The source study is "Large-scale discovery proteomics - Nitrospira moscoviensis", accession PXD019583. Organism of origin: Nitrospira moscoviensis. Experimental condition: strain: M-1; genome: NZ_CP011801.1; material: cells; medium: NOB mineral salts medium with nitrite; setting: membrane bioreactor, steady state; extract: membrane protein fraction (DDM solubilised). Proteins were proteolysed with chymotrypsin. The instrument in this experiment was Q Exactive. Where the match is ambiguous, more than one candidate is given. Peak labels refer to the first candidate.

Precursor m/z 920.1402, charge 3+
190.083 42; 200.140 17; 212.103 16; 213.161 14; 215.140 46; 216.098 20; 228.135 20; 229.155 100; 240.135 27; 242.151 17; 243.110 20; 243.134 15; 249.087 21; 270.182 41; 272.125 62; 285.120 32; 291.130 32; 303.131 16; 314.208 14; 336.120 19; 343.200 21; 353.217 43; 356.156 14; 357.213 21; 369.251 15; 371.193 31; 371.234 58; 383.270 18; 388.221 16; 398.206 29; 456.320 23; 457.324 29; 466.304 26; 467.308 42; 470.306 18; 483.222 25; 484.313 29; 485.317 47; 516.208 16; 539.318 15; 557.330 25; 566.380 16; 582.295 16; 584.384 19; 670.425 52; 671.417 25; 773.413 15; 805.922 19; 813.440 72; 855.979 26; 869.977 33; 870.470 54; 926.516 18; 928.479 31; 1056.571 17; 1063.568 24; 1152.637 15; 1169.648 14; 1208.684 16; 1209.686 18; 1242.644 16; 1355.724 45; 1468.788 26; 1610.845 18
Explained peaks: y2 +GN at 190.08, y3 +T at 291.13, b3 +SAG at 216.10, b4 +S at 303.13, b8 at 773.41, b12 at 1242.64, b16++ at 813.44, b17++ +L at 869.98, b18++ +I at 926.52, b4-H2O at 285.12, b5-H2O at 398.21
Interpretation: SAGSIQKTTPRDGIVNLITGDNQTTGN (confidence 0.90)
Calculated monoisotopic mass: 2757.3893 Da
Matched intensity: 19%
Bond coverage: 9 of 26
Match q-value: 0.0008
Protein: OmpA-like domain-containing protein (NITMOv2_0169, A0A0K2G6X2)
Position in protein: 41-67
Stretches of unproven order: S1-G3, I5-T8, T9-D12, G13-N16, T19-T24, G26-N27